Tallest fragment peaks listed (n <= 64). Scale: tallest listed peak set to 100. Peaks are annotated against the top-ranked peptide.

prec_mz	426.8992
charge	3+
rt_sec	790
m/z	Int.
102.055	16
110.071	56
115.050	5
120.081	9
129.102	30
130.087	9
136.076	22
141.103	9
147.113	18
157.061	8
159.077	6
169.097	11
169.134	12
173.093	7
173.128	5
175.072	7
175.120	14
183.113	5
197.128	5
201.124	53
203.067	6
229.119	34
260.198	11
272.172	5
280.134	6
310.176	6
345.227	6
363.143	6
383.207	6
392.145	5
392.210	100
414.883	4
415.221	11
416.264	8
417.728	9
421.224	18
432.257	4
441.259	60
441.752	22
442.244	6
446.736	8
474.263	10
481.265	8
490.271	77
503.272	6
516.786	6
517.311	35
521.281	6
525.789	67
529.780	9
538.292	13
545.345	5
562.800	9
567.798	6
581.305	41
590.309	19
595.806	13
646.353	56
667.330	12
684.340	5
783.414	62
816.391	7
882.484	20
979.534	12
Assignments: 392.210 is y7 2+ | 490.271 is y9 2+ | 525.789 is y10 2+ | 783.414 is y7 | 110.071 is H immonium | 646.353 is y6 | 201.124 is a2 | 581.305 is y11-H2O 2+ | 517.311 is y5 | 229.119 is b2 | 882.484 is y8 | 590.309 is y11 2+ | 421.224 is parent-NH3 3+ | 102.055 is E immonium | 175.120 is y1 | 169.134 is internal-PV-CO | 979.534 is y9 | 169.097 is internal-AP | 141.103 is internal-AP-CO | 416.264 is y4 | 481.265 is y9-H2O 2+ | 173.093 is internal-TA | 516.786 is y10-H2O 2+ | 383.207 is y7-H2O 2+ | 345.227 is y3 | 197.128 is internal-PV
Best candidate: VEAPVHETAGLR
Match confidence: 0.99
Mods: none
Elemental formula: C55H91N17O18
Calculated monoisotopic mass: 1277.6728 Da
Error: +2.3 ppm
Share of listed intensity explained: 66%
Bonds covered: 10 of 11
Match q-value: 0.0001
From protein: Dihydroxy-acid dehydratase (ilvD, Q6M0F3)
Position in protein: 361-372
Protein's organism: Methanococcus maripaludis
Observed mass: 1277.676 Da
Stretches of unproven order: G10-L11

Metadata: Species in the dataset: Nitratidesulfovibrio vulgaris str. Hildenborough and Methanococcus maripaludis S2. Conditions of this sample: treatment: monoculture; material: whole cells; medium: CCMA medium, anaerobic, 37 °C; time: stationary phase. Digestion enzyme: trypsin. Instrument: Orbitrap Exploris 480 (fragmentation by HCD).